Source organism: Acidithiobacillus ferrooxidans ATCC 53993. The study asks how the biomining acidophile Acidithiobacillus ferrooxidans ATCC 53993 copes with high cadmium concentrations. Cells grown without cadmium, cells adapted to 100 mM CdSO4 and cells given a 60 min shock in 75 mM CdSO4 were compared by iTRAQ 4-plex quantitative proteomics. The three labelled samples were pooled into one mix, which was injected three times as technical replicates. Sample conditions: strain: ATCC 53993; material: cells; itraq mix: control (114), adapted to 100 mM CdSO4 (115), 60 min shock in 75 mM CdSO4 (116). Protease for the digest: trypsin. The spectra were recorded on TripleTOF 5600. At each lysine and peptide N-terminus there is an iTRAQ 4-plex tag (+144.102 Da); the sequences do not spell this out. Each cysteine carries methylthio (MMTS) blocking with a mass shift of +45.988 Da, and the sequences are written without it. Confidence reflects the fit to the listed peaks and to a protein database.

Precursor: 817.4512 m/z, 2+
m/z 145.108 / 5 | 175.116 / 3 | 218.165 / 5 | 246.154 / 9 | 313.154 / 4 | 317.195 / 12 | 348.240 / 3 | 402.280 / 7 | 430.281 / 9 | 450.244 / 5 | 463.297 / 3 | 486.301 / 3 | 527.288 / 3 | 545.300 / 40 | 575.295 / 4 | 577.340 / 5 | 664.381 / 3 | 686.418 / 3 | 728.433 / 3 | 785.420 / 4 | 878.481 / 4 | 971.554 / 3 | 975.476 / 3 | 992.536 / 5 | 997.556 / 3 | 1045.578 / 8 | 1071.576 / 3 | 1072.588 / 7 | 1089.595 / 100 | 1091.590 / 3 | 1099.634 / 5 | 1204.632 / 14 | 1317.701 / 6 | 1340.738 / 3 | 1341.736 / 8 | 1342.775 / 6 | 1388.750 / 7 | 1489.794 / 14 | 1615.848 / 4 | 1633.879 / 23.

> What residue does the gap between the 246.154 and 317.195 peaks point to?
The spacing comes out at 71.041. That corresponds to alanine (A), residue mass 71.037.

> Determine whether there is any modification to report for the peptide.
No, nothing to report.

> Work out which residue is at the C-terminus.
R = arginine.

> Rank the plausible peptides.
  TALDPNTLTIGFAR: 99%

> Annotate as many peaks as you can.
cleaved tag = 145.108 | y1 = 175.116 | a1 = 218.165 | b1 = 246.154 | b2 = 317.195 | a3 = 402.280 | b3 = 430.281 | y4 = 450.244 | b4-H2O = 527.288 | b4 = 545.300 | y6 = 664.381 | y9 = 992.536 | b9 = 1071.576 | y10-NH3 = 1072.588 | y10 = 1089.595 | y11 = 1204.632 | y12 = 1317.701 | b12 = 1388.750

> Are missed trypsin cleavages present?
Count: 0.

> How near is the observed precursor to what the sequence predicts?
The m/z calculates to 817.4551, so the error is -4.8 ppm.

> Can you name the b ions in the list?
b1, b2, b3, b4, b9 and b12.

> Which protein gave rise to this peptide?
Alpha-glucan family phosphorylase (DN052_00435, A0A2W1KGM1), residues 489 to 502 (shared; other genes: 1).